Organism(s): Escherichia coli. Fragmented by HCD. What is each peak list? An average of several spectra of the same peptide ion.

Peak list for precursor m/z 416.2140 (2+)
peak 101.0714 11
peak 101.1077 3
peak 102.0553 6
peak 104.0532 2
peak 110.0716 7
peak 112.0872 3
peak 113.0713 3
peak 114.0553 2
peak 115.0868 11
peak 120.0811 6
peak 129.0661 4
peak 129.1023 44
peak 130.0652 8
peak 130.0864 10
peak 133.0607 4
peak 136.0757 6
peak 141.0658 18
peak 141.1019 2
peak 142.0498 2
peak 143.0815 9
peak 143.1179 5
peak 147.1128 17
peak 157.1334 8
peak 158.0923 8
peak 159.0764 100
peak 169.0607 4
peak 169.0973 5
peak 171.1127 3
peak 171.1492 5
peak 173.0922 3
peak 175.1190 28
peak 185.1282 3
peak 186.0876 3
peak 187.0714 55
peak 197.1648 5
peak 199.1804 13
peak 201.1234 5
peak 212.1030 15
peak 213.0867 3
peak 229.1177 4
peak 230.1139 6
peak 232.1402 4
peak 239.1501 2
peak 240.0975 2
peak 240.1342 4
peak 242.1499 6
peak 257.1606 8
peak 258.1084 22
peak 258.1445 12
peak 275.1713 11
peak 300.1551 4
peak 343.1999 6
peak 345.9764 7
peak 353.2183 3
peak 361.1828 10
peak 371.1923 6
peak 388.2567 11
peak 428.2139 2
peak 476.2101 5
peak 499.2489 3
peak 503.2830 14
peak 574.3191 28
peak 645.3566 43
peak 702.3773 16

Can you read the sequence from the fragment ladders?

At charge 2+, a precursor m/z of 416.2140 gives a neutral mass of 830.413 Da.

With water plus a proton (19.018) as the starting point, the y ladder from the C-terminus reads:
y1 147.1128: +128.0950 = K
y2 275.1713: +128.0585 = Q
y3 388.2567: +113.0854 = L/I
y4 503.2830: +115.0263 = D
y5 574.3191: +71.0361 = A
y6 645.3566: +71.0375 = A
End of the y ladder to MH+: 186.06 = a gap that may be W, or A + D, or E + G (this step gives no order)

In the b series, reading runs from the N-terminus and begins at a proton (1.007):
b 187.0714: +186.0641 = a gap that may be W, or A + D, or E + G (this step gives no order)
b 258.1084: +71.0370 = A

Reading, N- to C-terminus: <gap 186.0641>AADLQK (unresolved stretches are given as masses). L = Leu or Ile.

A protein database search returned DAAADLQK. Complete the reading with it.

Gap 186.0641 -> DA (186.064)
Whole peptide: calculated 830.413 Da, measured 830.413.

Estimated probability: 99%
Labelled peaks: 159.0764 [a2], 187.0714 [b2], 129.1023 [y1-18], 645.3566 [y6], 574.3191 [y5], 258.1084 [b3], 147.1128 [y1], 503.2830 [y4], 258.1445 [y2-17], 388.2567 [y3], 115.0868 [internal AA-28], 275.1713 [y2], 101.0714 [Q immonium], 130.0864 [y1-17], 143.0815 [internal AA], 257.1606 [y2-18], 371.1923 [internal AADL], 242.1499 [internal LQ], 230.1139 [a3], 201.1234 [internal DL-28], 229.1177 [internal DL], 300.1551 [internal ADL], 169.0607 [b2-18], 101.1077 [K immonium], 428.2139 [internal ADLQ], 240.0975 [b3-18]